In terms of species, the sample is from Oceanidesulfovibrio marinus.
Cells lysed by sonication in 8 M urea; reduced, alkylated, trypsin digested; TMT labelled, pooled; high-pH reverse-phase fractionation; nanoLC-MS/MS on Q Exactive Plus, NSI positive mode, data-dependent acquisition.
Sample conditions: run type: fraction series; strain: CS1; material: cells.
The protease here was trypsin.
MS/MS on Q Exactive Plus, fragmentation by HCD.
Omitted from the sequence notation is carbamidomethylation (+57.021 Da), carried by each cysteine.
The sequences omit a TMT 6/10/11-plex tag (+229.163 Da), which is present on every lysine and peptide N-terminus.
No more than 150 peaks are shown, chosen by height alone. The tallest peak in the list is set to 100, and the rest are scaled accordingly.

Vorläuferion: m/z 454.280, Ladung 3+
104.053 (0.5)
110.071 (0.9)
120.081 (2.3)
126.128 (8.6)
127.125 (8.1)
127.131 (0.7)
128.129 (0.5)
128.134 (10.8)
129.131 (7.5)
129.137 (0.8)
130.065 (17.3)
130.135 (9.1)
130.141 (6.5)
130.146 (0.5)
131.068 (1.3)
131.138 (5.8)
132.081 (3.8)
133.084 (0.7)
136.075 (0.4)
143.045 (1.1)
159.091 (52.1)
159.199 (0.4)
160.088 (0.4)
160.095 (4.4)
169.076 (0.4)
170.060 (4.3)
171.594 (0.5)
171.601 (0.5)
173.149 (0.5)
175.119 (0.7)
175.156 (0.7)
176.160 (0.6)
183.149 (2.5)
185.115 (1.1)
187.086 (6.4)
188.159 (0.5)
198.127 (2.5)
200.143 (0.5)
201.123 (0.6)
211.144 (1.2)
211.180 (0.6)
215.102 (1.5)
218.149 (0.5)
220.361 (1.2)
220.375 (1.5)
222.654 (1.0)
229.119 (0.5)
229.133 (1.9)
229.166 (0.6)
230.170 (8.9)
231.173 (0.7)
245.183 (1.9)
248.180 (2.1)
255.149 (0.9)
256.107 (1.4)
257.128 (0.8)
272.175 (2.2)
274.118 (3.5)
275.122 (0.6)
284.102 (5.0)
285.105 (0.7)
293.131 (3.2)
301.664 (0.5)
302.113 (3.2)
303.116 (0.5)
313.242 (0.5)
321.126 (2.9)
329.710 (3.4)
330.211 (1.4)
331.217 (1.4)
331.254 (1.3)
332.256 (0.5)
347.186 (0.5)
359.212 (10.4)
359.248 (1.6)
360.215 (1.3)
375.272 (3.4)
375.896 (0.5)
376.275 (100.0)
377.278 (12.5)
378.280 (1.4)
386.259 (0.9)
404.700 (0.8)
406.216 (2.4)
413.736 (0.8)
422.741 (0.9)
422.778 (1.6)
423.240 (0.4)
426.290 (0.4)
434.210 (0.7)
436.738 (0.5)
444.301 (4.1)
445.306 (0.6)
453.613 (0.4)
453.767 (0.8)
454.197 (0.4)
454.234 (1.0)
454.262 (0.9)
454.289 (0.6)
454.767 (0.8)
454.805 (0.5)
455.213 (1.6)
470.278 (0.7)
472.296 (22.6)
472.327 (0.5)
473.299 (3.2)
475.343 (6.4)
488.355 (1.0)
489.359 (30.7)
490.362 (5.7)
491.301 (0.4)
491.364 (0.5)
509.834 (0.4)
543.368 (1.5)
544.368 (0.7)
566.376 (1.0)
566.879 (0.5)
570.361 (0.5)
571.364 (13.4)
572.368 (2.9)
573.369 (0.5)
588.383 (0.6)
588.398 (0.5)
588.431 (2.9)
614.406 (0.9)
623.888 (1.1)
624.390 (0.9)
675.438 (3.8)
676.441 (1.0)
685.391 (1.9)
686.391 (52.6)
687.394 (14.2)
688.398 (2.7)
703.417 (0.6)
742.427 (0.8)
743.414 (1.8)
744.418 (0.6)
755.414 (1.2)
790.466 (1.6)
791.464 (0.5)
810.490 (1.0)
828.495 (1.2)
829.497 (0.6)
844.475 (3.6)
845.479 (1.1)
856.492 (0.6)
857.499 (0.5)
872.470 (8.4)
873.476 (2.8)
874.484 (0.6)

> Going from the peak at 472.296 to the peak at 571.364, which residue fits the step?
That is a gap of 99.068, so it matches valine (V) (residue mass 99.068).

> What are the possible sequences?
EIVDWIK (confidence 99%)

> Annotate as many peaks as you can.
ion	m/z
y1 +K	376.275
y2 +I	489.359
y2(2+)	245.183
y3 +W	675.438
y4 +D	790.466
b1 +E	359.212
b2 +I	472.296
b3 +V	571.364
b4 +D	686.391
b5 +W	872.470
y1-NH3	359.248
y3-NH3(2+)	329.710
a2	444.301
a3	543.368
a5	844.475
internal-VD	215.102
internal-DW-CO	274.118
internal-DW	302.113
imm(W)	159.091
tag ion	230.170
reporter	126.128
reporter	127.125
reporter	127.131
reporter	128.129
reporter	128.134
reporter	129.131
reporter	129.137
reporter	130.135
reporter	130.141
reporter	130.146
reporter	131.138
imm(W)+i	160.095
tag ion+i	231.173
internal-DW-CO+i	275.122
internal-DW+i	303.116
y3-NH3(2+)+i	330.211
b1+i	360.215
y1+i	377.278
y1+2i	378.280
a2+i	445.306
b2+i	473.299
y2+i	490.362
y2+2i	491.364
a3+i	544.368
b3+i	572.368
b3+2i	573.369
y3+i	676.441
b4+i	687.394
b4+2i	688.398
y4+i	791.464
a5+i	845.479
b5+i	873.476
b5+2i	874.484

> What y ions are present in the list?
y1, y2, y3 and y4.

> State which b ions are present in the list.
b1, b2, b3, b4 and b5.

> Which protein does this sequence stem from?
Electron transfer flavoprotein subunit beta (DQK91_00990, A0A6P1ZL71), residues 260 to 266.

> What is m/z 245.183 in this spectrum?
The identity of the m/z 245.183 peak is y2(2+): the last 2 residues (IK), charge 2+.